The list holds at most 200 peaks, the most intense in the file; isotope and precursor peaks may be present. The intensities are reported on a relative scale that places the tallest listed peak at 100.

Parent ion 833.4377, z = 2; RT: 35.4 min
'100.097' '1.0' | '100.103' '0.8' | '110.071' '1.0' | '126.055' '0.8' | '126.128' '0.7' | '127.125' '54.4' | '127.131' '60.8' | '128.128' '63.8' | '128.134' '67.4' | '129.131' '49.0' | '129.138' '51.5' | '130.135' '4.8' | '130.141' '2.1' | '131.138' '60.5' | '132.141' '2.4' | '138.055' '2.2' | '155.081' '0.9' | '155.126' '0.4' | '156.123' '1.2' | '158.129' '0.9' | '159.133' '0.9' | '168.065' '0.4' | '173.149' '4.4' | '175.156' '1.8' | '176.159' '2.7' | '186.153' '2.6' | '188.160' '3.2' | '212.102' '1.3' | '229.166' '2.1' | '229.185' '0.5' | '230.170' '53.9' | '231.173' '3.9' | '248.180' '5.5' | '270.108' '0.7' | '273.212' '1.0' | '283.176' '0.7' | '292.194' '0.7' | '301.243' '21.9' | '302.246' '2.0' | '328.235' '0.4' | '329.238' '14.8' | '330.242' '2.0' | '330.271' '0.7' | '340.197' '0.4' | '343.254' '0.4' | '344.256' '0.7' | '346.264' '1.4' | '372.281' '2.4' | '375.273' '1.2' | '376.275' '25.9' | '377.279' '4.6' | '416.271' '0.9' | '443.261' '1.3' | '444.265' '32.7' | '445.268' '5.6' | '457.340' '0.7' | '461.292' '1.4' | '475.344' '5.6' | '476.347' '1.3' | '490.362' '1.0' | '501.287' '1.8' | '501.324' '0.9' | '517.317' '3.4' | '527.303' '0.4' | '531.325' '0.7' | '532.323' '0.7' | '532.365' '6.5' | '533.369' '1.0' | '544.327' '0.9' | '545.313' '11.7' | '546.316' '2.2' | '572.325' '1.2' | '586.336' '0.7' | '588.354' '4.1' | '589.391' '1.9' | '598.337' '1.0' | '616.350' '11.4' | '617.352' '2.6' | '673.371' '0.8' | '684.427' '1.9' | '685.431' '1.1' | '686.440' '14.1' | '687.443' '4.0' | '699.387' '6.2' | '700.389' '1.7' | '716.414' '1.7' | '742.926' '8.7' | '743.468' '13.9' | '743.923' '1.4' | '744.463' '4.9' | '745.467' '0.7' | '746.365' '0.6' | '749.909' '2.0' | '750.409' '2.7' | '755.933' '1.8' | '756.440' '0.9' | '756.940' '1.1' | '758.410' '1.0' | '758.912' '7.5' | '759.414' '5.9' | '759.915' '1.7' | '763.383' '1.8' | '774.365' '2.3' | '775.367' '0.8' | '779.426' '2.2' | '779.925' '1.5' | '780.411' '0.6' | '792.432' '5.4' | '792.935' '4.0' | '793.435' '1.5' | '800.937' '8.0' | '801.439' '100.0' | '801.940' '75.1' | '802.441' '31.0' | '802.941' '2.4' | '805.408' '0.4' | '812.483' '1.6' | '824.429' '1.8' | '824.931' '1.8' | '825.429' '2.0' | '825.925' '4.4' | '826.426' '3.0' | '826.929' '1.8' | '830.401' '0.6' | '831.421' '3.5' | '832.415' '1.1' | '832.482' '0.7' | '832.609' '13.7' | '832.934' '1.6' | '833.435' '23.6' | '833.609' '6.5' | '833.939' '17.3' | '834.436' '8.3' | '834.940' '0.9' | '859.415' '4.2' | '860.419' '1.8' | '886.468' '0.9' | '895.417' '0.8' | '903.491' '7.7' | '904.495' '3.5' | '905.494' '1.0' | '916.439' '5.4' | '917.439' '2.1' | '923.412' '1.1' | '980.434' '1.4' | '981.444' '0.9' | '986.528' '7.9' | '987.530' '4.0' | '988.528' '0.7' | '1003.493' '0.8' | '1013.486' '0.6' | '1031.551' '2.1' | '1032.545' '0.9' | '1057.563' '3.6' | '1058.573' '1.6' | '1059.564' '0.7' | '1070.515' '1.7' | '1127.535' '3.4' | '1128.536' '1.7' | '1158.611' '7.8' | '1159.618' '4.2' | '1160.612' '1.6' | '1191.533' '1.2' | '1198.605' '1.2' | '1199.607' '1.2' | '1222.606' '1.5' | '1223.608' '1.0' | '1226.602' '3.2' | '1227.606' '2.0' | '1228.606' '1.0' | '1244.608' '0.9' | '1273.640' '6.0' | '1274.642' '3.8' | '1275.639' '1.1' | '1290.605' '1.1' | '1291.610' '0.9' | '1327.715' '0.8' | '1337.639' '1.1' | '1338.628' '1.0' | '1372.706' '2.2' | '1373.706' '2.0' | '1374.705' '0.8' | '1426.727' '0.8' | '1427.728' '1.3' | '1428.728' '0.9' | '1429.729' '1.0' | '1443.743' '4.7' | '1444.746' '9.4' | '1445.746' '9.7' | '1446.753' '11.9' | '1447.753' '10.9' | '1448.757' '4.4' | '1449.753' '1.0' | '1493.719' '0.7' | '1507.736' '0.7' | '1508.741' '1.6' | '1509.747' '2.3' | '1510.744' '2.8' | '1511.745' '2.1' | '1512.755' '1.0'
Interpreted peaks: 801.44 is parent-64^2, 801.94 is parent-64^2+i, 128.13 is tag reporter, 128.13 is tag reporter, 127.13 is tag reporter, 131.14 is tag reporter, 127.13 is tag reporter, 230.17 is tag ion, 129.14 is tag reporter, 129.13 is tag reporter, 444.27 is b2, 802.44 is parent-64^2+2i, 376.28 is y1, 833.44 is parent^2, 301.24 is a1, 833.94 is parent^2+i, 329.24 is b1, 686.44 is y5, 743.47 is y6, 545.31 is b3, 616.35 is b4, 834.44 is parent^2+2i, 986.53 is y8-64, 1158.61 is y10-64, 903.49 is y7, 532.37 is y3, 699.39 is b5-64, 1273.64 is y11-64, 445.27 is b2+i, 475.34 is y2, 916.44 is b7-64, 130.14 is tag reporter, 377.28 is y1+i, 859.42 is b6-64, 1159.62 is y10-64+i, 588.35 is a4, 687.44 is y5+i, 987.53 is y8-64+i, 231.17 is tag ion+i, 1274.64 is y11-64+i, 1057.56 is y9-64, 904.50 is y7+i, 1127.54 is b10-64, 517.32 is a3, 1226.60 is b11-64, 617.35 is b4+i, 132.14 is tag reporter+i, 802.94 is parent-64^2+3i, 546.32 is b3+i, 130.14 is tag reporter, 917.44 is b7-64+i, 330.24 is b1+i, 1227.61 is b11-64+i, 825.43 is parent-18^2+2i, 302.25 is a1+i, 589.39 is y4, 860.42 is b6-64+i, 824.93 is parent-18^2+i, 763.38 is b5, 824.43 is parent-18^2, 1128.54 is b10-64+i, 1070.52 is b9-64, 700.39 is b5-64+i, 1058.57 is y9-64+i, 1160.61 is y10-64+2i, 1222.61 is y10, 980.43 is b7, 212.10 is internal GPG, 476.35 is y2+i, 1191.53 is b10, 1275.64 is y11-64+2i, 923.41 is b6, 1337.64 is y11, 1290.61 is b11, 533.37 is y3+i, 1223.61 is y10+i, 598.34 is b4-18, 905.49 is y7+2i, 1228.61 is b11-64+2i, 981.44 is b7+i, 1291.61 is b11+i, 886.47 is y7-17, 834.94 is parent^2+3i, 416.27 is a2, 895.42 is a6, 988.53 is y8-64+2i, 126.13 is tag reporter, 1013.49 is b8-64, 527.30 is b3-18
Candidate peptides: {"(tmt)-VDTAM(ox)C(cam)GPGGVK(tmt)": "99%"}
Monoisotopic mass: 1664.8632 Da
Intensity explained: 81%
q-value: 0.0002
Protein match: Hemopexin (hpxa, A0A669C9W7)
Position in protein: 501-512
Taxon: Oreochromis niloticus
Residues the ladder does not order: none

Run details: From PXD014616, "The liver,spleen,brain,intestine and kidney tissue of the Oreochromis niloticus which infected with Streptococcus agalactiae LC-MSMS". Species: Oreochromis niloticus niloticus. Conditions of this sample: fraction: 10. Proteins were proteolysed with trypsin. The instrument in this experiment was Q Exactive; ions were fragmented by HCD.